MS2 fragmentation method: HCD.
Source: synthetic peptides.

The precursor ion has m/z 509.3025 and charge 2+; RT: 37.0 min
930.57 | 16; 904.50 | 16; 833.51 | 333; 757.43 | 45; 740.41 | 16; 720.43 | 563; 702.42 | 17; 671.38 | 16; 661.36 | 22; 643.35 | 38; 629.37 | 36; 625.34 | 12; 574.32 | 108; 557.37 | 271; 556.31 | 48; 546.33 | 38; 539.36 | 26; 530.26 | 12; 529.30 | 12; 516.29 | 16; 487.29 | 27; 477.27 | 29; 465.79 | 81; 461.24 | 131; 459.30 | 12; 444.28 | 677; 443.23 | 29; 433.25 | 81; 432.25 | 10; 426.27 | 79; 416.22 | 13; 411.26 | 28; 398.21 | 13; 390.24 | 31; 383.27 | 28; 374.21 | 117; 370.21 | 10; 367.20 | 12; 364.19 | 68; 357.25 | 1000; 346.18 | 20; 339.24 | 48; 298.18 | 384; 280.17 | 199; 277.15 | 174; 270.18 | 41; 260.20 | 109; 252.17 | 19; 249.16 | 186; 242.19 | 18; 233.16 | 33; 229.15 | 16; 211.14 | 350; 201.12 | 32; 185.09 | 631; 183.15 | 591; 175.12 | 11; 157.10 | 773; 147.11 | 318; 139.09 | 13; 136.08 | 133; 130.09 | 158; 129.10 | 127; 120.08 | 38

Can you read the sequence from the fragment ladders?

The precursor at m/z 509.3025, charge 2+, has a neutral mass of 1016.590 Da.

y series, read from the C-terminus, beginning at water plus a proton (19.018):
y1 147.11: +128.09 = K
y2 260.20: +113.09 = L/I
y3 357.25: +97.05 = P
y4 444.28: +87.03 = S
y5 557.37: +113.09 = L/I
y6 720.43: +163.06 = Y
y7 833.51: +113.08 = L/I
y8 930.57: +97.06 = P
Remainder from the last y ion to MH+: 87.03 = S

b ladder (N-terminus first), start = proton (1.007):
b2 185.09: +184.08 = perhaps P + S (order unknown)
b3 298.18: +113.09 = L/I
b4 461.24: +163.06 = Y
b5 574.32: +113.08 = L/I
b6 661.36: +87.04 = S
Remaining mass between the last b ion and MH+ - H2O: 338.23 = an unassigned stretch

The peptide matched here is SPLYISPIK; its mass is calculated as 1016.591 Da. The masses do not tell L from I, so that choice is not read from the ladders.

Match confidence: 0.99
Fragment matches: 129.10: y1-H2O, 130.09: y1-NH3, 136.08: Imm-Y, 147.11: y1, 157.10: a2, 183.15: int. PL-CO, 185.09: b2, 201.12: int. IS, 211.14: int. PL, 242.19: y2-H2O, 249.16: int. LY-CO, 260.20: y2, 270.18: a3, 277.15: int. LY, 280.17: b3-H2O, 298.18: b3, 339.24: y3-H2O, 346.18: int. YIS-H2O, 357.25: y3, 364.19: int. YIS, 374.21: int. PLY, 390.24: int. LYI, 411.26: int. ISPI, 426.27: y4-H2O, 433.25: a4, 443.23: b4-H2O, 444.28: y4, 461.24: b4, 465.79: y8 2+, 477.27: int. LYIS, 487.29: int. PLYI, 539.36: y5-H2O, 546.33: a5, 556.31: b5-H2O, 557.37: y5, 574.32: b5, 643.35: b6-H2O, 661.36: b6, 671.38: int. PLYISP, 702.42: y6-H2O, 720.43: y6, 833.51: y7, 930.57: y8